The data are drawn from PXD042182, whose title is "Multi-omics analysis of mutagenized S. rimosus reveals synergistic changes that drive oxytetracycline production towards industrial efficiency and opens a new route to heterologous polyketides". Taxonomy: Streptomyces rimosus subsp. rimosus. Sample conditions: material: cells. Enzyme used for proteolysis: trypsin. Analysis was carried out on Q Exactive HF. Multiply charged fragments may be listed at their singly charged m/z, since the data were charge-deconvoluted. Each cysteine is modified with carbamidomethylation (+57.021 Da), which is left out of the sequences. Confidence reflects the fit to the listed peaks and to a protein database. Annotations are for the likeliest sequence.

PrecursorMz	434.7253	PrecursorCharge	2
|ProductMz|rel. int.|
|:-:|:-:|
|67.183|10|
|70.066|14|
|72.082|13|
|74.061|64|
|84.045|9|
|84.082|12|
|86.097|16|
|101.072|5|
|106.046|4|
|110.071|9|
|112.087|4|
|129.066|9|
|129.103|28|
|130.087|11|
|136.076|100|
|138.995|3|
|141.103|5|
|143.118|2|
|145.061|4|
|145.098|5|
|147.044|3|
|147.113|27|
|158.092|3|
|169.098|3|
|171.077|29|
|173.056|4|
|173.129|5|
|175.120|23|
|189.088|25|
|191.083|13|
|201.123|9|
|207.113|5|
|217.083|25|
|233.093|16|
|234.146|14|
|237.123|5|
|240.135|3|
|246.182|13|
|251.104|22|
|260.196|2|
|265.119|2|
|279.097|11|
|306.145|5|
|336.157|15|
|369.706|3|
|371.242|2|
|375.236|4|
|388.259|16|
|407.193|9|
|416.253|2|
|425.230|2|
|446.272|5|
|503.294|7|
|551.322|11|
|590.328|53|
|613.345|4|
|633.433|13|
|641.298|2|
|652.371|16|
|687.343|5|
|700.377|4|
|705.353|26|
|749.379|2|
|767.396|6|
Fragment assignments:
147.11: y1
246.18: y2
388.26: y4
551.32: y5
652.37: y6
767.40: y7
217.08: b2
129.10: y1-H2O
130.09: y1-NH3
749.38: y7-H2O
74.06: a1
189.09: a2
237.12: int TY-CO
265.12: int TY
306.15: int YAA
336.16: int TYA
407.19: int TYAA
72.08: Imm-V
84.08: Imm-K-NH3
136.08: Imm-Y
Best hit: TDTYAAVK (prob. 0.99)
PTMs: none
Calculated monoisotopic mass: 867.4338 Da
Mass error: +2.6 ppm
Protein's organism: Streptomyces rimosus
Precursor neutral mass: 867.436 Da
Order not shown by the fragments: none